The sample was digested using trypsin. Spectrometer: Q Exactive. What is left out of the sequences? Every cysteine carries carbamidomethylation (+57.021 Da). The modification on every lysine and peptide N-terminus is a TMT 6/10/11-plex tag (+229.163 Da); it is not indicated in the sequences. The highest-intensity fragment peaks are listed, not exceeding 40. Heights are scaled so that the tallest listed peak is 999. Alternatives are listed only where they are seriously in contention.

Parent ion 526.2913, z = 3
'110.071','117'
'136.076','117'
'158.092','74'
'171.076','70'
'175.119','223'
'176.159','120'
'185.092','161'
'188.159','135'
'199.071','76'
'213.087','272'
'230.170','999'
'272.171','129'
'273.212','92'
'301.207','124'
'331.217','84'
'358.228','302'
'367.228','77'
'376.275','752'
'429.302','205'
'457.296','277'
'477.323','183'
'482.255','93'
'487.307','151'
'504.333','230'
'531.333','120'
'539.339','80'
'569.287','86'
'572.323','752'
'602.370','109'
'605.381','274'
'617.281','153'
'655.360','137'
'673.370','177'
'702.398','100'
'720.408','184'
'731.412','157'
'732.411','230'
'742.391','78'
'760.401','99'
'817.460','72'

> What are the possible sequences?
AGVDTSPDTQK (very high)

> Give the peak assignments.
185.09 -> int. SP, 213.09 -> int. PD, 230.17 -> tag ion, 273.21 -> a(1), 301.21 -> b(1), 358.23 -> b(2), 376.28 -> y(1), 429.30 -> a(3), 457.30 -> b(3), 487.31 -> y(2)-NH3, 504.33 -> y(2), 572.32 -> b(4), 605.38 -> y(3), 655.36 -> b(5)-H2O, 673.37 -> b(5), 702.40 -> y(4)-H2O, 720.41 -> y(4), 732.41 -> a(6), 742.39 -> b(6)-H2O, 760.40 -> b(6), 817.46 -> y(5)

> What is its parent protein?
Thioredoxin reductase 2, mitochondrial (TXNRD2, Q9NNW7), residues 330 to 340.

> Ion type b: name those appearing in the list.
b1, b2, b3, b4, b5 and b6.

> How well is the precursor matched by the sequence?
From the calculated m/z, 526.2909, an error of +0.7 ppm follows.

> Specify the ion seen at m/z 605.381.
What appears at m/z 605.381 is y(3), namely the last 3 residues (TQK), charge 1+.